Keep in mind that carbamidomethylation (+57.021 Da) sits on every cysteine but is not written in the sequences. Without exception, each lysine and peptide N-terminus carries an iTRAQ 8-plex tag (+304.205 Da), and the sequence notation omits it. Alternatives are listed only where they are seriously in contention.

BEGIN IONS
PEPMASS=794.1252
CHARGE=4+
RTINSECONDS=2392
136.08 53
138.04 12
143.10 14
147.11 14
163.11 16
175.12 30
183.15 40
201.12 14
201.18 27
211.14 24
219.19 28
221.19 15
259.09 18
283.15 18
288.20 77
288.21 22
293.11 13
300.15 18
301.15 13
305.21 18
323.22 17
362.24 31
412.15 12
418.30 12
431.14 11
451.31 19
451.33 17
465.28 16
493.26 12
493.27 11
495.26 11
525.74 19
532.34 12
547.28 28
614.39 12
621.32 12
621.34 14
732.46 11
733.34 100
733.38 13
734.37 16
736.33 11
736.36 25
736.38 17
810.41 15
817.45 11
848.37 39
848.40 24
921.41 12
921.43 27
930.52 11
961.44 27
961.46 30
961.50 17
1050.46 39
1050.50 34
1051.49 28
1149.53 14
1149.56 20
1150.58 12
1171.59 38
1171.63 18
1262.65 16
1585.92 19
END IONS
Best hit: GMQDGQEVLFYEDGEPIIDGESGDLR
Match confidence: 0.99
Molecular formula: C129[13C]7H209N34[15N]O50S
Bonds covered: 15 of 25
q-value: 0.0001
Species: Arachis hypogaea
Residues the ladder does not order: G5-Q6, F10-E15, P16-I17, G20-E21, S22-D24
Peak labels:
- imm(Y), 136.08
- y1, 175.12
- internal PI-CO, 183.15
- internal PI, 211.14
- y2, 288.20
- internal YE, 293.11
- whole tag, 305.21
- b1, 362.24
- a2, 465.28
- b2, 493.27
- y5, 547.28
- b3, 621.34
- y7, 733.34
- b4, 736.36
- y8, 848.37
- b6, 921.43
- y9, 961.46
- b7, 1050.50
- b8, 1149.56
- y11, 1171.59
- b9, 1262.65

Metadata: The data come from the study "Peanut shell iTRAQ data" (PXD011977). Taxon: Arachis hypogaea. Sample details: run type: fraction series; material: shell; extract: high-pH reversed-phase peptide fraction; itraq channels: mixed treatment conditions. Enzyme: trypsin. What were the spectra measured on? TripleTOF 5600.